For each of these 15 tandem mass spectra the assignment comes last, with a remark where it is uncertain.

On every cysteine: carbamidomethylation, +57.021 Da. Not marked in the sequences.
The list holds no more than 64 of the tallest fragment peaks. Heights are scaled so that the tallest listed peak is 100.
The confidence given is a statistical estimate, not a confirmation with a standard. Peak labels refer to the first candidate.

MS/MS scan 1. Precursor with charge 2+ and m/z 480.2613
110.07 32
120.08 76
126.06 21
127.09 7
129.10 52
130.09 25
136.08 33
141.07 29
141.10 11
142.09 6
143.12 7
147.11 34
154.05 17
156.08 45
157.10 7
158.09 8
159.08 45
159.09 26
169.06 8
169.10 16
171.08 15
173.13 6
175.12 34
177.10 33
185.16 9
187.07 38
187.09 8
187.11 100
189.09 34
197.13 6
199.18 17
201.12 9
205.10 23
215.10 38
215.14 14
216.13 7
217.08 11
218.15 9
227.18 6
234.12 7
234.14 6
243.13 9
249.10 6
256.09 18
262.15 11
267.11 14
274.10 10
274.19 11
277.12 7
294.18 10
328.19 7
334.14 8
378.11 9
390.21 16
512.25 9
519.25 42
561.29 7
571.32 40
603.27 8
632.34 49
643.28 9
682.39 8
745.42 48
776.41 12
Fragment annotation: 187.11 a2, 632.34 y5, 745.42 y6, 519.25 y4, 215.10 b2, 175.12 y1, 390.21 y3, 262.15 y2, 158.09 y1-17, 328.19 b3
Proposed peptides:
- DVLLEQSR (fairly high)
Monoisotopic mass: 958.5084 Da; Error: -0.3 ppm; Backbone bonds with an ion: 6 of 7; Observed mass: 958.508 Da

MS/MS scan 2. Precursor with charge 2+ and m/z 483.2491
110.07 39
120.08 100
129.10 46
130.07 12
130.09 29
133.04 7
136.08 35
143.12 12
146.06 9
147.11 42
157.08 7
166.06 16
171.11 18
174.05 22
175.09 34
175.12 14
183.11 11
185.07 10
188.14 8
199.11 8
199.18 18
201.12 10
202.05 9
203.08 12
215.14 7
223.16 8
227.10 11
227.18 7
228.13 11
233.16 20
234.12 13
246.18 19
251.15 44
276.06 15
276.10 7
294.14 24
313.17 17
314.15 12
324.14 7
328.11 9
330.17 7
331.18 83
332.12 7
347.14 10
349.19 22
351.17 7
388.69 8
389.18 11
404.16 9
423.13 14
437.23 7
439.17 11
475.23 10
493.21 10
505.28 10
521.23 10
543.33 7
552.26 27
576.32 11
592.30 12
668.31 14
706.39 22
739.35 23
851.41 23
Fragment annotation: none made
Proposed peptides: no peptide assigned
Observed mass: 964.484 Da

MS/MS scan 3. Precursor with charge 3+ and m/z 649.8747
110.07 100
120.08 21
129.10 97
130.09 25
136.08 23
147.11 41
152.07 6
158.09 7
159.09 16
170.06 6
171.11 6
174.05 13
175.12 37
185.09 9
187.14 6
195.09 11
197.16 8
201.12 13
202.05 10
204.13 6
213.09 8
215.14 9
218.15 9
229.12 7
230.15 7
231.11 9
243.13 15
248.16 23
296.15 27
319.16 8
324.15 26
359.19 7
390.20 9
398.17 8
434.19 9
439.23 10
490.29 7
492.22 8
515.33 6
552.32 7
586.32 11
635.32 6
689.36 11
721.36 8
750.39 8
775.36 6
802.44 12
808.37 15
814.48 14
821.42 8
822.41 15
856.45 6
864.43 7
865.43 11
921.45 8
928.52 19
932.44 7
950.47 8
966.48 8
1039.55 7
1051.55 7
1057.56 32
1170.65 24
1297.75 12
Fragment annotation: none made
Proposed peptides: no peptide assigned
Observed mass: 1946.602 Da

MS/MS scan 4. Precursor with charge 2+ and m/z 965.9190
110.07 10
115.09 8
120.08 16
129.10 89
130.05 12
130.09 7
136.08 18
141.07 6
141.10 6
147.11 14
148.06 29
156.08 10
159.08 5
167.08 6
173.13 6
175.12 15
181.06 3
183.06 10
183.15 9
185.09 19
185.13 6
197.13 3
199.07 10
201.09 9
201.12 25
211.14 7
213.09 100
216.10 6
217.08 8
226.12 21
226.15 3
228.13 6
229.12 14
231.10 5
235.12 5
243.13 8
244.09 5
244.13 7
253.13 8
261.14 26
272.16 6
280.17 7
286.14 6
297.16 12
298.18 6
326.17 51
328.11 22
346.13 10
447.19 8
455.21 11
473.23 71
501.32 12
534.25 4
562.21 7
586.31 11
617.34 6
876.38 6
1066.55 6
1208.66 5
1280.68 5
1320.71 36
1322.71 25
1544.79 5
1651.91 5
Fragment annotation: none made
Proposed peptides: no reliable match
Observed mass: 1929.823 Da

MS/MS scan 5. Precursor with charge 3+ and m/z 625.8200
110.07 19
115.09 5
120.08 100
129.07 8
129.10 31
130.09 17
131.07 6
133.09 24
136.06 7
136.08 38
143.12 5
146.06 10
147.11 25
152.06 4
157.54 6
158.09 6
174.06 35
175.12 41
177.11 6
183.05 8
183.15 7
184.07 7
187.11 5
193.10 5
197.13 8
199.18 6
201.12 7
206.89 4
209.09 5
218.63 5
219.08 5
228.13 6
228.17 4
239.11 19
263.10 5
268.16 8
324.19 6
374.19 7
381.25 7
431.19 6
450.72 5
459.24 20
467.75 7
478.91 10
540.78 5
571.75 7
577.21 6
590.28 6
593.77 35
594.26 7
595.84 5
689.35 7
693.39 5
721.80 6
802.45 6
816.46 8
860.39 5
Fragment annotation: none made
Proposed peptides: unknown
Observed mass: 1874.438 Da

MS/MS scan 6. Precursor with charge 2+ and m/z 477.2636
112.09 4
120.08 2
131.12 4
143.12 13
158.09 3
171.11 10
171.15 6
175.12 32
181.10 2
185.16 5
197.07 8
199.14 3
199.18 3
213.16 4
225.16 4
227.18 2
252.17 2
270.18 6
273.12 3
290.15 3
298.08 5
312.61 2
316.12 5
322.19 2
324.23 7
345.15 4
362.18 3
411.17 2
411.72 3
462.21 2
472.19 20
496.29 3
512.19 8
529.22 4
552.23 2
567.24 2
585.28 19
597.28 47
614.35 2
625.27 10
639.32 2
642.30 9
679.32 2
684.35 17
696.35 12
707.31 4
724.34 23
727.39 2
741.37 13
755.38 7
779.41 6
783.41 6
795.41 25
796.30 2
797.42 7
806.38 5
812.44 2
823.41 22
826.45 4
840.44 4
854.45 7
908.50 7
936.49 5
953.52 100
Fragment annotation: none made
Proposed peptides: not identified
Observed mass: 952.513 Da

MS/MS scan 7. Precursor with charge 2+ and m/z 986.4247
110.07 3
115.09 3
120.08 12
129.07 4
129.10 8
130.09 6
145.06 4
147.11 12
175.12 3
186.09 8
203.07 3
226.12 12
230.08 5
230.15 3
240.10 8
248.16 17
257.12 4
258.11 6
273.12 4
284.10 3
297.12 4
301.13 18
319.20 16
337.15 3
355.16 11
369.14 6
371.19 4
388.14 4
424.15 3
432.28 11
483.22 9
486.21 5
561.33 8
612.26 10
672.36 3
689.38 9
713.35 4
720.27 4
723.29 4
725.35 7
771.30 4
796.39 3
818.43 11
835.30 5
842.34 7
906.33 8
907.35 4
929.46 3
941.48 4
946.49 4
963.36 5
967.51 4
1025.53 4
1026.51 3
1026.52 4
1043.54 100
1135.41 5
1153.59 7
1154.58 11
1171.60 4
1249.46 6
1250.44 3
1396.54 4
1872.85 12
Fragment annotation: none made
Proposed peptides: no reliable match
Observed mass: 1970.835 Da

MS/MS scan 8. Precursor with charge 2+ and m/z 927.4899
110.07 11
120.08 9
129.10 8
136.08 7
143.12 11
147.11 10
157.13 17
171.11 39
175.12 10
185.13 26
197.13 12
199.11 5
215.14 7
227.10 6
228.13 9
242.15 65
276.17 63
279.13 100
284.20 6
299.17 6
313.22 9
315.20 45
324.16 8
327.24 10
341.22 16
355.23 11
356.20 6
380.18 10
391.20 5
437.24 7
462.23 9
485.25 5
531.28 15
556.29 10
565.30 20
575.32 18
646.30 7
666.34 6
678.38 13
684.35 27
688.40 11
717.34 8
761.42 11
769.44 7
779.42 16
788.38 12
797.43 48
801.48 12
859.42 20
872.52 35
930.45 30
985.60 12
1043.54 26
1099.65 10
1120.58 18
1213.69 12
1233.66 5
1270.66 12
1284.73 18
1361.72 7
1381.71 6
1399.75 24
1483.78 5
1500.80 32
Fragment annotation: none made
Proposed peptides: no peptide assigned
Observed mass: 1852.965 Da

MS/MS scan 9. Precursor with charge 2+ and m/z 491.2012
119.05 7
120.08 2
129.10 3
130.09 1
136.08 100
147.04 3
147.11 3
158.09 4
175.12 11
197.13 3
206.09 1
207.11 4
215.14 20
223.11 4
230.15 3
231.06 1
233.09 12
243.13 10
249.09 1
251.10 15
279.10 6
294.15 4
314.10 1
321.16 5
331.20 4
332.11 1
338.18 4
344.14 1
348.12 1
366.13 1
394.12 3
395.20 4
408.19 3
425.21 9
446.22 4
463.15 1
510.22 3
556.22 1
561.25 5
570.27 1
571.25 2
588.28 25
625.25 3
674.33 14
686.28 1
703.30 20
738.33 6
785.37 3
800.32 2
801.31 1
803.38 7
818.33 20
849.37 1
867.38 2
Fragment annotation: 136.08 imm Y, 588.28 y4, 703.30 y5, 818.33 y6, 251.10 a2, 175.12 y1, 425.21 y3, 279.10 b2, 321.16 y2-17, 338.18 y2, 158.09 y1-17, 408.19 y3-17, 394.12 b3, 800.32 y6-18, 571.25 y4-17, 686.28 y5-17, 801.31 y6-17, 231.06 internal DD, 366.13 a3, 570.27 y4-18
Proposed peptides:
- YDDYSYR (high)
Monoisotopic mass: 980.3876 Da; Error: +0.3 ppm; Backbone bonds with an ion: 6 of 6; Observed mass: 980.388 Da

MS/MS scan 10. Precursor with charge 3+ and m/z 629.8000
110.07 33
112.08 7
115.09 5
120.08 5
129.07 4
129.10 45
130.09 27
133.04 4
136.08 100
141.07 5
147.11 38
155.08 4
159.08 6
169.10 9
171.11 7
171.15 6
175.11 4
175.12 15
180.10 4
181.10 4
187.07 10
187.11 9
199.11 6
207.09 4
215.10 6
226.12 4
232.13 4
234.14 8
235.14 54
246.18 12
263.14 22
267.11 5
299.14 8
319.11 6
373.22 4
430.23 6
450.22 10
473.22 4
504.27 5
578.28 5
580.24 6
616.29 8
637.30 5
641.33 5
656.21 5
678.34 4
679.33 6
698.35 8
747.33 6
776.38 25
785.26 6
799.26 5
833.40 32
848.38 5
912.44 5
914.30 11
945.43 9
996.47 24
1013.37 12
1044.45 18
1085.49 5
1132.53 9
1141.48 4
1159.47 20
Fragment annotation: none made
Proposed peptides: unassigned
Observed mass: 1886.378 Da

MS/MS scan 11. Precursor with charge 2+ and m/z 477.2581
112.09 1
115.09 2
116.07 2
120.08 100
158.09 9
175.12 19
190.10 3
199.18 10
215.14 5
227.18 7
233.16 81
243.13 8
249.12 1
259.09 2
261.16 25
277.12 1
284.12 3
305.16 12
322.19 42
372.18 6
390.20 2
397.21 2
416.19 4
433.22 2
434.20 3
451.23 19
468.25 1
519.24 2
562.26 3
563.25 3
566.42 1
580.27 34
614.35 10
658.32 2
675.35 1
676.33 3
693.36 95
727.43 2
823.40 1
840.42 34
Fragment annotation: 120.08 imm F, 693.36 y5, 233.16 a2, 322.19 y2, 580.27 y4, 840.42 y6, 261.16 b2, 175.12 y1, 451.23 y3, 305.16 y2-17, 158.09 y1-17, 243.13 internal LE, 372.18 internal LEE, 215.14 internal LE-28, 676.33 y5-17, 562.26 y4-18, 434.20 y3-17, 519.24 internal FLEE, 433.22 y3-18, 390.20 internal FLE, 112.09 imm R-17, 249.12 internal EF-28, 823.40 y6-17, 277.12 internal EF, 675.35 y5-18
Proposed peptides:
- LFLEEFR (high)
Monoisotopic mass: 952.5018 Da; Error: -0.2 ppm; Backbone bonds with an ion: 6 of 6; Observed mass: 952.502 Da

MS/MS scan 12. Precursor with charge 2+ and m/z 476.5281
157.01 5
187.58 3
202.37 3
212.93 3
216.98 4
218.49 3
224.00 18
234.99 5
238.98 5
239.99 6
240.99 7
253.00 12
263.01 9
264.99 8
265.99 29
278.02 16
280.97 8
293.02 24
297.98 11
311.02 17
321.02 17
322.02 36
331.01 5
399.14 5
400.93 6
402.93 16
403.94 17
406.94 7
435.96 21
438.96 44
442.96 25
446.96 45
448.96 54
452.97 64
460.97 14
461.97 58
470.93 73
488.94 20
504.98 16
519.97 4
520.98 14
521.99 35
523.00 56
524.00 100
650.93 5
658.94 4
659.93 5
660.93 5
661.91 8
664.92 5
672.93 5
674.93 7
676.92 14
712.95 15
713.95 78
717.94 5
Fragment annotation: none made
Proposed peptides: unknown
Observed mass: 951.042 Da

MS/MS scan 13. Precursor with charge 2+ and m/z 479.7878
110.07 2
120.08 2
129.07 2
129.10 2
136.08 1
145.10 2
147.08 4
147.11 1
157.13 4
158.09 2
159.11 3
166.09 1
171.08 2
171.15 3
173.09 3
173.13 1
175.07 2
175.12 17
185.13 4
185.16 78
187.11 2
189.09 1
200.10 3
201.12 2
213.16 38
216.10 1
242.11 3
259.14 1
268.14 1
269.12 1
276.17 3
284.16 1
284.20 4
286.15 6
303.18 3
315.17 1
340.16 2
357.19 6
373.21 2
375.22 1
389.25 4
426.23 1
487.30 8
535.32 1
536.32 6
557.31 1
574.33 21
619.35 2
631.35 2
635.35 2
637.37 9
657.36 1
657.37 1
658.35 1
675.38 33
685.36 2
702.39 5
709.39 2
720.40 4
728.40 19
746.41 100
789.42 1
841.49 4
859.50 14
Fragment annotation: 746.41 y7, 185.16 a2, 213.16 b2, 675.38 y6, 574.33 y5, 728.40 y7-18, 175.12 y1, 859.50 y8, 487.30 y4, 286.15 y2-17, 357.19 y3-17, 841.49 y8-18, 185.13 internal LA, 157.13 internal LA-28, 284.20 b3, 173.09 internal AT, 303.18 y2, 200.10 internal AQ, 158.09 y1-17, 145.10 internal AT-28, 373.21 internal LATS, 201.12 internal SL, 171.08 internal TS-18, 658.35 y6-17, 173.13 internal SL-28, 557.31 y5-17, 657.37 y6-18, 189.09 internal TS
Proposed peptides:
- VLATSLAQR (high)
Monoisotopic mass: 957.5607 Da; Error: +0.3 ppm; Backbone bonds with an ion: 7 of 8; Observed mass: 957.561 Da

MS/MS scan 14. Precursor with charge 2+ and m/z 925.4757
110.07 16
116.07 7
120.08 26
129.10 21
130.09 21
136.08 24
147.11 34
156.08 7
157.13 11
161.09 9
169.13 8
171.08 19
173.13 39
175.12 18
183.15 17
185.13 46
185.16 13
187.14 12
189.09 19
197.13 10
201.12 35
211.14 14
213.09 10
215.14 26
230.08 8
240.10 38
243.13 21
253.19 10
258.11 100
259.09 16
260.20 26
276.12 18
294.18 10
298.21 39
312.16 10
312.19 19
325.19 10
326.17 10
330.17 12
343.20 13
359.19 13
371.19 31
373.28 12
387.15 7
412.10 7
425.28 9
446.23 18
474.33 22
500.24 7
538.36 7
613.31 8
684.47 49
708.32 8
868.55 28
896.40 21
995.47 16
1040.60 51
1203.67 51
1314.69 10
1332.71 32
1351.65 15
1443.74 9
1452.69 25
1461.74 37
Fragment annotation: none made
Proposed peptides: unidentified
Observed mass: 1848.937 Da

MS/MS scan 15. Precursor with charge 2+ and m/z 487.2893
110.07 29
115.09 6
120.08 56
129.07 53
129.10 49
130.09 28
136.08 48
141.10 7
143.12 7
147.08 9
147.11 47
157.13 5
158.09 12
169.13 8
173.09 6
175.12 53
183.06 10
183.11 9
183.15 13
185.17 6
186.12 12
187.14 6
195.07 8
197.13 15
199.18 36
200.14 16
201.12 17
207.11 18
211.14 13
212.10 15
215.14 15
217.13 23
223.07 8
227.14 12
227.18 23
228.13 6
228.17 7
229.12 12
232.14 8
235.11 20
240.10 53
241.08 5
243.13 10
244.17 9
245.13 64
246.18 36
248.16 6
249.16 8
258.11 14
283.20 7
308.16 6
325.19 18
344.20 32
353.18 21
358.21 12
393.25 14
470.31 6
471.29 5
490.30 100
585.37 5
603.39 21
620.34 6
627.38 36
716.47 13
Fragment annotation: 490.30 y4, 120.08 imm F, 240.10 b2-18, 129.10 y1-18, 147.11 y1, 246.18 y2, 344.20 internal PFV, 130.09 y1-17, 603.39 y5, 353.18 b3-18, 393.25 y3, 258.11 b2, 716.47 y6, 358.21 internal LPF, 228.17 y2-18, 471.29 internal ILPF, 241.08 b2-17
Proposed peptides:
- EQILPFVK (high)
Monoisotopic mass: 972.5644 Da; Error: -0.4 ppm; Backbone bonds with an ion: 6 of 7; Protein match: Exonuclease mut-7 homolog (LOC118273135, A0A2H1VLG9); Residues: 146-153; Observed mass: 972.564 Da

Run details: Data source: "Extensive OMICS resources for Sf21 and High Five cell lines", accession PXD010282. The study covers Spodoptera frugiperda and Trichoplusia ni. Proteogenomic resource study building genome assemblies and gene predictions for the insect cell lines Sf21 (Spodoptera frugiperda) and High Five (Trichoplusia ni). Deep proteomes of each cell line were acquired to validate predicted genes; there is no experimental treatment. The protease used was trypsin. Peaks come from MaxQuant's processed lists, in which most multiply charged fragments are given as 1+.